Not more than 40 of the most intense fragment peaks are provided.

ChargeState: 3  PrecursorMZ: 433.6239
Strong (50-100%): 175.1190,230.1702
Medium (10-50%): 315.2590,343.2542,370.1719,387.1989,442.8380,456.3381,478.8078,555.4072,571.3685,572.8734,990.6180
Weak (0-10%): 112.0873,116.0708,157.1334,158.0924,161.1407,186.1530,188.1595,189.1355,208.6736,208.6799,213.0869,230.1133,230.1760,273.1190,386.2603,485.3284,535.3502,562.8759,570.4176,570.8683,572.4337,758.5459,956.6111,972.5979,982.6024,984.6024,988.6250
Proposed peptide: (tmt)-ILVK(tmt)PDR
Match probability: 98%
Mods: a TMT 6/10/11-plex tag on the N-terminus and a TMT 6/10/11-plex tag on K4; Molecular formula: C54[13C]8H109N13[15N]2O14; Calculated monoisotopic mass: 1297.8488 Da; Precursor error: +0.9 ppm; Matched intensity: 68%; Cleavages seen: 5 of 6; Organism: Homo sapiens; Neutral mass: 1297.850 Da; Order not shown by the fragments: P5-D6
Explained peaks: y1 = 175.12 | y3 = 387.20 | y6 = 956.61 | y6 2+ = 478.81 | b1 = 343.25 | b2 = 456.34 | b3 = 555.41 | b6 2+ = 562.88 | y1-NH3 = 158.09 | y2-NH3 = 273.12 | y3-NH3 = 370.17 | a1 = 315.26 | int. PD = 213.09 | int. LVK(tmt) = 570.42 | imm R-NH3 = 112.09 | whole tag = 230.17

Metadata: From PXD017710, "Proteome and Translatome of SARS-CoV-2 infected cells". Sampled organism(s): Homo sapiens. Sample conditions: run type: fraction series; material: cells; fraction: 7. enzyme=trypsin. Instrument: Q Exactive HF, HCD.